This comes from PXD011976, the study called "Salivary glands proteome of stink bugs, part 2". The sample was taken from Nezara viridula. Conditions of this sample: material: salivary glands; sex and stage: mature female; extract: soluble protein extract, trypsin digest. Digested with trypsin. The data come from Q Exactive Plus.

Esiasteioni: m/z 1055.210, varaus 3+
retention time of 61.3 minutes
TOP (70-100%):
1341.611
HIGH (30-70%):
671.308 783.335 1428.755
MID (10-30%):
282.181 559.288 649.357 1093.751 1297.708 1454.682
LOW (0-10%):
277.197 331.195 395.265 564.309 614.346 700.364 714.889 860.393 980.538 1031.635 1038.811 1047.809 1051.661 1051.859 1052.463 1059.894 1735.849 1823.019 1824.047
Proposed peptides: {"KLIGDPNLEFVAMPALLPPEVNMDPEWK": "90%"}
Modifications: none
Formula: C146H227N33O41S2
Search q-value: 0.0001
Precursor neutral mass: 3162.608 Da
Residues whose order the peaks leave open: K1-E9, V11-A12, P14-L16, P18-D24, P25-K28
Peaks accounted for: 282.181: internal PAL; 395.265: b4-NH3; 559.288: y4; 564.309: b10²⁺; 649.357: b12²⁺; 671.308: y11²⁺; 700.364: internal PNLEFV; 714.889: b13²⁺; 980.538: b9; 1297.708: b12; 1341.611: y11; 1428.755: b13; 1454.682: y12; 1735.849: y15; 1823.019: b17